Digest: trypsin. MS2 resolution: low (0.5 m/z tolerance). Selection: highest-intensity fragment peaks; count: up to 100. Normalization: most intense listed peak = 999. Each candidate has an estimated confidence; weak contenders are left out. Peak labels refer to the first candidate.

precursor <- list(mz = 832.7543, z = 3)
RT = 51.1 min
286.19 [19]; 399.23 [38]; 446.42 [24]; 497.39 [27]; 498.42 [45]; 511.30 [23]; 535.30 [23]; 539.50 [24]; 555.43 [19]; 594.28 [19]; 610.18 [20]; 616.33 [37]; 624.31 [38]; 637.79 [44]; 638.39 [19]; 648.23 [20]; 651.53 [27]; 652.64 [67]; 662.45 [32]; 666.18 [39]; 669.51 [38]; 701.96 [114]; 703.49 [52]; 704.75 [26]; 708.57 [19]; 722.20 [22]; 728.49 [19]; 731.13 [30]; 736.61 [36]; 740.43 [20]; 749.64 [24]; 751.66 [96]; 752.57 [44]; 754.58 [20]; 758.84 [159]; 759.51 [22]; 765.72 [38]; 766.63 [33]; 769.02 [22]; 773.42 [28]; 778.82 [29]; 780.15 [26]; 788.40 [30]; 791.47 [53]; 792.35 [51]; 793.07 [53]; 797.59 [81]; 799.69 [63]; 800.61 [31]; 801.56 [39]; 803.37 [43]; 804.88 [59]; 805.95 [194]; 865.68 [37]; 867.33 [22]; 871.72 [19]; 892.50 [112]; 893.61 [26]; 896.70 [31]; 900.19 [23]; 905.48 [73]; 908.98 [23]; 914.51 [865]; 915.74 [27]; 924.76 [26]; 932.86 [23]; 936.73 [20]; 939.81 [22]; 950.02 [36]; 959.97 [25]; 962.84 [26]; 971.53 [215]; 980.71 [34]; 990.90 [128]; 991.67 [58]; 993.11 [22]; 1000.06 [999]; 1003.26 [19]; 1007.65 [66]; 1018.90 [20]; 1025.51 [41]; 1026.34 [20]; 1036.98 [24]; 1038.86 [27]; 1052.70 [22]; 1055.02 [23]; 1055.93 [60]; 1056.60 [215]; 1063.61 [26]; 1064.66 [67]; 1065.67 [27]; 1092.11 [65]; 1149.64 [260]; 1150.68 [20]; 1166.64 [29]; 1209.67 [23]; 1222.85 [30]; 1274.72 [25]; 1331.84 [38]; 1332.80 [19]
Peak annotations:
| m/z | ion |
|---|---|
| 446.42 | y4 |
| 662.45 | y6 +TD |
| 791.47 | y7 +E |
| 892.50 | y8 +T |
| 1007.65 | y9 +N(+0.98) |
| 1064.66 | y10 +G |
| 1274.72 | y12 +PL |
| 1331.84 | y13 +G |
| 758.84 | y15++ +GK |
| 914.51 | y18++ +PVD |
| 971.53 | y19++ +N |
| 1000.06 | y20++ +G |
| 1056.60 | y21++ +L |
| 1149.64 | y23++ +DA |
| 498.42 | b5 |
| 555.43 | b6 +G |
| 669.51 | b7 +N |
| 865.68 | b9 +PV |
| 980.71 | b10 +D |
| 1222.85 | b13 +GKG |
| 893.61 | y8 iso1 |
| 1065.67 | y10 iso1 |
| 1332.80 | y13 iso1 |
Best hit: VVDALGNPVDGKGPLGN(+0.98)TETDAVEK
Estimated confidence: 98%
Runners-up: none close
Chemical formula: C106H174N28O41
Precursor error: +0.8 ppm
Explained intensity: 54%
Bond coverage: 15 of 24
Order not fixed by the main ion series: D3-A4, P8-V9, G11-K12, P14-L15, T20-D21, A22-K25